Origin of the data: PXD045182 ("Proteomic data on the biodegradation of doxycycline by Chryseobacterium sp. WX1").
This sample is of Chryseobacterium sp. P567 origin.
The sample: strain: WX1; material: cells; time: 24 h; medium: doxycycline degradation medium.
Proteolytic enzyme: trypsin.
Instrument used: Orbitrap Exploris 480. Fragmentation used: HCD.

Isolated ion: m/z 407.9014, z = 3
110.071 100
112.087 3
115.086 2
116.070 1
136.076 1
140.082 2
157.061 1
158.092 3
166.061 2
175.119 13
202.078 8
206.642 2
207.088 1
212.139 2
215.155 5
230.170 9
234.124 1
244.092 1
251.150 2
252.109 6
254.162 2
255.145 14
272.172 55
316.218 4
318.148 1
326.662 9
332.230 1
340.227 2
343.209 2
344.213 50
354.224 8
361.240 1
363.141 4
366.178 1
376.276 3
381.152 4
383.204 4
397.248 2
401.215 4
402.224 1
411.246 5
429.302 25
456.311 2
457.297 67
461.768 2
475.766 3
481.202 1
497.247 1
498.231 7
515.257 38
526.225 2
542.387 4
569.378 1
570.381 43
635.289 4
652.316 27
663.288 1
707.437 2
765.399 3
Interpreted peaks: y1+ +R 175.12; y2+ +P 272.17; y3+ +E 401.22; y4+ +N 515.26; y5+ +H 652.32; y5++ 326.66; y6+ +L 765.40; y6++ 383.20; b1+ +[+229.1629]-N 344.21; b2+ +I 457.30; b3+ +L 570.38; b4+ +H 707.44; b4++ 354.22; b5++ +N 411.25; b6++ +E 475.77; y1-NH3+ 158.09; y2-H2O+ 254.16; y2-NH3+ 255.15; y4-H2O+ 497.25; y4-NH3+ 498.23; y5-NH3+ 635.29; y5-NH3++ 318.15; a1+ 316.22; a2+ 429.30; a3+ 542.39; precursor-NH3+++ 402.22; internal NE 244.09; internal LH 251.15; internal HN 252.11; internal HNE-H2O 363.14; internal HNE 381.15; imm. H 110.07; imm. R-NH3 112.09; intact tag 230.17
Top hit: [+229.1629]-NILHNEPR
Reliability: high
Formula: C50[13C]4H89N16[15N]O15
Error: -0.4 ppm
Share of listed intensity explained: 91%
Backbone bonds with an ion: 7 of 7
Measured neutral mass: 1220.682 Da